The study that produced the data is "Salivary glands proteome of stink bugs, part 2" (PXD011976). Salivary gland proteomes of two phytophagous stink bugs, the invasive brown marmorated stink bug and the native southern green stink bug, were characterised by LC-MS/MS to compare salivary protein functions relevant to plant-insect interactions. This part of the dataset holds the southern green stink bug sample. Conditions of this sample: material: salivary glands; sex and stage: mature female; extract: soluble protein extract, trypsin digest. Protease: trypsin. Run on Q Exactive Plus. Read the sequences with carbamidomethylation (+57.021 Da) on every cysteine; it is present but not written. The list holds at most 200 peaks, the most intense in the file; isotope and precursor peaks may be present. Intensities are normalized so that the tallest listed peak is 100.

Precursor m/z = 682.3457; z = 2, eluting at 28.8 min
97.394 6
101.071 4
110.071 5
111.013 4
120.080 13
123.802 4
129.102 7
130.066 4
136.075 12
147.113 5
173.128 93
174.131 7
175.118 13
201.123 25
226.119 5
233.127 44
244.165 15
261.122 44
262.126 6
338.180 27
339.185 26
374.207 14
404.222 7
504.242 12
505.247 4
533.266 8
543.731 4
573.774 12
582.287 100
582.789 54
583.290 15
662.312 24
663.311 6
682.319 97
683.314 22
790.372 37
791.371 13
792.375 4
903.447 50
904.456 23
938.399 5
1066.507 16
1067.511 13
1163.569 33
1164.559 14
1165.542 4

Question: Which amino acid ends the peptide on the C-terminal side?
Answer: Arginine (R)

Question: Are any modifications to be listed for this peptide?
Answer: No.

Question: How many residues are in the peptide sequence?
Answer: Residues: 11.

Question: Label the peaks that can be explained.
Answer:
582.287 → y9++
173.128 → a2
582.789 → y9++ M+1
903.447 → y7
261.122 → int(PY)
233.127 → int(PY-CO)
790.372 → y6
1163.569 → y9
201.123 → b2
662.312 → y5
904.456 → y7 M+1
1066.507 → y8
583.290 → y9++ M+2
374.207 → int(LPY)
175.118 → y1
791.371 → y6 M+1
1067.511 → y8 M+1
136.075 → imm. Y
573.774 → y9-NH3++
533.266 → y4
174.131 → a2 M+1
404.222 → y3
262.126 → int(PY) M+1
663.311 → y5 M+1
792.375 → y6 M+2
101.071 → imm. Q

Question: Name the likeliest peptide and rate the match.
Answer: SLPYLQEETQR
ID confidence: very high, 99%
Competing matches: none close

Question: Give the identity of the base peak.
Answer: m/z 582.287 = y9++; the last 9 residues (PYLQEETQR), charge 2+.

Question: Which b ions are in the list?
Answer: b2.

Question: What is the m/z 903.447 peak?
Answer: At m/z 903.447: y7, corresponding to the last 7 residues (LQEETQR), charge 1+.